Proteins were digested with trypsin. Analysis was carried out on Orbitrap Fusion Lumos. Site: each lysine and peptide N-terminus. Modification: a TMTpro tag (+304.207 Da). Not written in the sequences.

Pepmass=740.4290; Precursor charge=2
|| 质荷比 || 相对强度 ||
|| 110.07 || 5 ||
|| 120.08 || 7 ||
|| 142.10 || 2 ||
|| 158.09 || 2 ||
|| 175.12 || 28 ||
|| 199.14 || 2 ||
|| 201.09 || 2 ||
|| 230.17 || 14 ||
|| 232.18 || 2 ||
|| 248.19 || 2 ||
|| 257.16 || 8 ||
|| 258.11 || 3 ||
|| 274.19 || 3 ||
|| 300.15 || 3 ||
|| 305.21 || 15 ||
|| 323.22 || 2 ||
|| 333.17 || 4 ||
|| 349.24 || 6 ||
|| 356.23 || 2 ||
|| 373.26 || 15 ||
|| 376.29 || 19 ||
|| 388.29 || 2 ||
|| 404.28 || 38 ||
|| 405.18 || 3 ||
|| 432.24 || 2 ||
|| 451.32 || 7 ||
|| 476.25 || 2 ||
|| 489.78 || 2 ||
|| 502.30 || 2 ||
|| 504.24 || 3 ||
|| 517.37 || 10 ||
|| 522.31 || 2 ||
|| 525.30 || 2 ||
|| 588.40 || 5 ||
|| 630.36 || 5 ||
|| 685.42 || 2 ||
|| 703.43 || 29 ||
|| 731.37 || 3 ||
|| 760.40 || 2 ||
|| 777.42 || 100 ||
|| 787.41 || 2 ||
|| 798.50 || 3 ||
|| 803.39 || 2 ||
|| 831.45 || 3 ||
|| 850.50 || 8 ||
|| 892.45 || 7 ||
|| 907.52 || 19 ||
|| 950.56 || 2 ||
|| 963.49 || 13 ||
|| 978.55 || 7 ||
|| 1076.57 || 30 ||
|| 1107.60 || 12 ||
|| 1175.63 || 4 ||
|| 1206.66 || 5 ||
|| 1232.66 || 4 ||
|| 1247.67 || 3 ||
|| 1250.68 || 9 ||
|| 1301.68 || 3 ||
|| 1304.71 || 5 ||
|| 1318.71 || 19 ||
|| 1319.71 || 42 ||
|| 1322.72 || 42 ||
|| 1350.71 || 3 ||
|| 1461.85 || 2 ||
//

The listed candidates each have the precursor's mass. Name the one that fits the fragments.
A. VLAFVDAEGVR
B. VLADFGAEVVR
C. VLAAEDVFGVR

B, VLADFGAEVVR. The matched b and y ions number 9 for A, 18 for B and 9 for C.

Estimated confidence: 99%
Annotated peaks:
777.42,y7
404.28,b1
1076.57,y10
703.43,b4
175.12,y1
376.29,a1
907.52,b6
305.21,intact tag
373.26,y3
963.49,y9
1107.60,b8
517.37,b2
850.50,b5
257.16,y2-NH3
120.08,imm(F)
978.55,b7
892.45,y8
588.40,b3
1206.66,b9
630.36,y6
300.15,internal-LAD
405.18,internal-FGAE
274.19,y2
258.11,internal-GAE
158.09,y1-NH3
685.42,b4-H2O
356.23,y3-NH3
760.40,y7-NH3
201.09,internal-AE
950.56,a7
502.30,y4
199.14,internal-VV